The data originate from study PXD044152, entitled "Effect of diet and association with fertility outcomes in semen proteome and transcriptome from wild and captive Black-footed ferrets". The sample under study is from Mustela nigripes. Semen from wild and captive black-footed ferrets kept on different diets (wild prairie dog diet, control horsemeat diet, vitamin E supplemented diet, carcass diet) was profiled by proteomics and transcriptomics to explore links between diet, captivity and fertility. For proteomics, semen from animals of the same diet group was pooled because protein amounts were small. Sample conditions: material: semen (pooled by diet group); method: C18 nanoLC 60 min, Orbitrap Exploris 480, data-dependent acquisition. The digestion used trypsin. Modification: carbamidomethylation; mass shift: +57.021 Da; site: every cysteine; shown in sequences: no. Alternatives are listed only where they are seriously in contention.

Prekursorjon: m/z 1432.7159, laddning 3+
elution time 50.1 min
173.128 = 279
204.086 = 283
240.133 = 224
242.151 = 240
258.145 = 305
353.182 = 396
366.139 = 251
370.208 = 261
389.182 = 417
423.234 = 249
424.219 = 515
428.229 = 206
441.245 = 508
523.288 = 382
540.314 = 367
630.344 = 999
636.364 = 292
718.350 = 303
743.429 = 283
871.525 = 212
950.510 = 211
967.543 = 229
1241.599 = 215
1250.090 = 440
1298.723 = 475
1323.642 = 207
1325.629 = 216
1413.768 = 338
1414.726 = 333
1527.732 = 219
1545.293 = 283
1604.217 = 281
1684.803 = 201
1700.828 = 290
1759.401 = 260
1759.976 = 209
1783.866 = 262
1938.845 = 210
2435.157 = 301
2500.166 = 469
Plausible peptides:
1. QLQAVLQWIAASQFNVPM(ox)LYFMGDDDGQLEKLPEVSAK (confidence 60%)
2. QLQAVLQWIAASQFNVPMLYFM(ox)GDDDGQLEKLPEVSAK (confidence 30%)
The fragments leave the site open.
Protein: A-kinase anchor protein 4 (AKAP4, A0A8U0MUB6); Location: 766-803; Neutral mass: 4295.126 Da
Labelled peaks (best match): b2 242.151; y5-H2O 2+ 258.145; b3-NH3 353.182; b3 370.208; b4-H2O 423.234; b4-NH3 424.219; int LQW 428.229; b4 441.245; b5-NH3 523.288; b5 540.314; y6 630.344; b6-NH3 636.364; y7 743.429; y8 871.525; b8-NH3 950.510; b8 967.543; y22 2+ 1250.090; y12 1298.723; y13 1413.768; y16 1700.828